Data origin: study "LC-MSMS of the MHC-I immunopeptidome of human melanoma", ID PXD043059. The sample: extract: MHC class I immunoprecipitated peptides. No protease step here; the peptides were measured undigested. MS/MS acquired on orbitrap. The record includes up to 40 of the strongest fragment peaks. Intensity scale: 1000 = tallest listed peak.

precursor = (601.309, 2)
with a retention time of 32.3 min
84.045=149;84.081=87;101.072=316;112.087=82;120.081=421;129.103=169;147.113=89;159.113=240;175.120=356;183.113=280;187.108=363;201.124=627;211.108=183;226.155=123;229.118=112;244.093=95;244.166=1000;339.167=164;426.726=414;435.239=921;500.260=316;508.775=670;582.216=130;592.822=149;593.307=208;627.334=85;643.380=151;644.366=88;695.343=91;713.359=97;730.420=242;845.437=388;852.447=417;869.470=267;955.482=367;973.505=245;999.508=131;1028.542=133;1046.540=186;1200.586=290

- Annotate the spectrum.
  147.113 → y1
244.166 → y2
643.380 → y6
730.420 → y7
845.437 → y8
973.505 → y9
229.118 → b2
129.103 → y1-H2O
226.155 → y2-H2O
955.482 → y9-H2O
211.108 → b2-H2O
339.167 → b3-H2O
201.124 → a2
84.045 → imm E-H2O
84.081 → imm K-NH3
101.072 → imm Q

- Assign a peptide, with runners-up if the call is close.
  EVQDSGQTIPK 99%

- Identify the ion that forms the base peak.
  mz=244.166; ion=y2; description=the last 2 residues (PK), charge 1+